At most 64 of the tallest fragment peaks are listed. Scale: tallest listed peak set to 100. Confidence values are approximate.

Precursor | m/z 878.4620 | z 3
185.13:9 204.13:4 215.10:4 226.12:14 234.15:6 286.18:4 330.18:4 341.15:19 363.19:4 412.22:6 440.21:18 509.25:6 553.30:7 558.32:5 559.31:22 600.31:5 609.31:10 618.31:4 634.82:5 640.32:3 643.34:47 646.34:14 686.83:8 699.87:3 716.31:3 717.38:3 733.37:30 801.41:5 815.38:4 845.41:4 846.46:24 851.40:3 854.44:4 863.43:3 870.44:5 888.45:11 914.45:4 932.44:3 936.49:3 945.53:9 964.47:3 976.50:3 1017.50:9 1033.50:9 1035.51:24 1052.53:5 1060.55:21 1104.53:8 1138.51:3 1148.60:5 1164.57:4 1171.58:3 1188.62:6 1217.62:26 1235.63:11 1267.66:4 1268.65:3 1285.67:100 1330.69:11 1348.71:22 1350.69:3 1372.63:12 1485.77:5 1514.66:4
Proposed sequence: IATSGKN[Deamidated]GASFISIPQDVISSPVESK (0.95)
PTMs: deamidation on N7
Calculated monoisotopic mass: 2632.3596 Da
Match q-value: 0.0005
Stretches of unproven order: I1-A2, S4-K6, N7-A9, P22-V23, S25-K26
Marked peaks:
* 1285.67 = y12
* 643.34 = y12²⁺
* 733.37 = y7
* 1217.62 = b13-H2O
* 846.46 = y8
* 1035.51 = b11
* 1348.71 = b14
* 559.31 = y5
* 1060.55 = y10
* 341.15 = internal PQD
* 440.21 = internal PQDV
* 226.12 = internal PQ
* 646.34 = y6
* 1235.63 = b13
* 888.45 = b10
* 1330.69 = b14-H2O
* 609.31 = b13-H2O²⁺
* 945.53 = y9
* 185.13 = b2
* 1017.50 = b11-H2O
* 553.30 = internal PQDVI
* 234.15 = y2
* 412.22 = b5-H2O
* 509.25 = b11-H2O²⁺
* 1188.62 = y11
* 634.82 = y12-NH3²⁺
* 870.44 = b10-H2O
* 558.32 = b6
* 801.41 = b9
* 1148.60 = b12
* 1485.77 = y14
* 1267.66 = y12-H2O
* 618.31 = b13²⁺
* 363.19 = y3
* 286.18 = b3
* 215.10 = internal DV
* 699.87 = y13²⁺
* 1171.58 = y11-NH3
* 1268.65 = y12-NH3

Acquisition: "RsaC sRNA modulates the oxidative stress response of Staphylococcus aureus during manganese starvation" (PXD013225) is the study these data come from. This one is from Staphylococcus aureus. Experimental condition: material: cytoplasmic proteins; method: label-free nanoLC-MS/MS. enzyme=trypsin.